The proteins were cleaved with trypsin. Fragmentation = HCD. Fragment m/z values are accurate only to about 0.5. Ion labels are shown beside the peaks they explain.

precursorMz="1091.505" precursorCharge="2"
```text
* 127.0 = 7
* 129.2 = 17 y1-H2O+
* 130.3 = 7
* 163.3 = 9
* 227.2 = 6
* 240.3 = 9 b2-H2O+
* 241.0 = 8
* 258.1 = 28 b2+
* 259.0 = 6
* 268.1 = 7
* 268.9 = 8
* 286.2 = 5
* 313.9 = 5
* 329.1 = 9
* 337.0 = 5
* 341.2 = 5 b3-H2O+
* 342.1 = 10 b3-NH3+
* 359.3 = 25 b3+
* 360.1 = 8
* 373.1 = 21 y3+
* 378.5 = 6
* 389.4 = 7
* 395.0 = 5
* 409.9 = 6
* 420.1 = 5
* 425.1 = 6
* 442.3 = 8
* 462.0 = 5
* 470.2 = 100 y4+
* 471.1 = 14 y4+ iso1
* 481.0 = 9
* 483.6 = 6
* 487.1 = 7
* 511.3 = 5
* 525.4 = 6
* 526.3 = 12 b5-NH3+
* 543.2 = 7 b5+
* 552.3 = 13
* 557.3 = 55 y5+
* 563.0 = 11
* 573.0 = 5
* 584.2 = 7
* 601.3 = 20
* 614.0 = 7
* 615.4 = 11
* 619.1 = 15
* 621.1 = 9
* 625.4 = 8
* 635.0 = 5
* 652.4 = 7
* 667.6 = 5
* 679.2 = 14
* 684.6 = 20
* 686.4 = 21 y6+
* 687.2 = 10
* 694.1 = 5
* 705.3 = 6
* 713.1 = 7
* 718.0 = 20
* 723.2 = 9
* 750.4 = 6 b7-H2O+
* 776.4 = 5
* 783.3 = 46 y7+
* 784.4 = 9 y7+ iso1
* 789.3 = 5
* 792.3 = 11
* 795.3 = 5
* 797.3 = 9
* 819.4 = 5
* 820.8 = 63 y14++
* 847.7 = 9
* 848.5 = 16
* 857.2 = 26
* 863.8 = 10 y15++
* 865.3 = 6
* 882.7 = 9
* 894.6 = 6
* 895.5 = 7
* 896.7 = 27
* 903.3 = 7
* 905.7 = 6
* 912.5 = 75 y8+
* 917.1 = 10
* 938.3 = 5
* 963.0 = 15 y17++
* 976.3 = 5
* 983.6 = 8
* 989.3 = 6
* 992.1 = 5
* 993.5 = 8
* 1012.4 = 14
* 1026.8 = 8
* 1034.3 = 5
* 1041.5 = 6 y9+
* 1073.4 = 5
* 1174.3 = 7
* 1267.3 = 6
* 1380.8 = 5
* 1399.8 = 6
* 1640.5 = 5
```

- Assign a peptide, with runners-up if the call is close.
  EKTPSPKEEDEEPESPPEK, probability 98%

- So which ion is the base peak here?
  The peak at m/z 470.2 is assigned to y4+, which represents the last 4 residues (PPEK), charge 1+.

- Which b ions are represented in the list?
  b2, b3 and b5.

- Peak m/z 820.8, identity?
  What appears at m/z 820.8 is y14++, namely the last 14 residues (PKEEDEEPESPPEK), charge 2+.

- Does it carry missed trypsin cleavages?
  2 in total, after K2 and K7.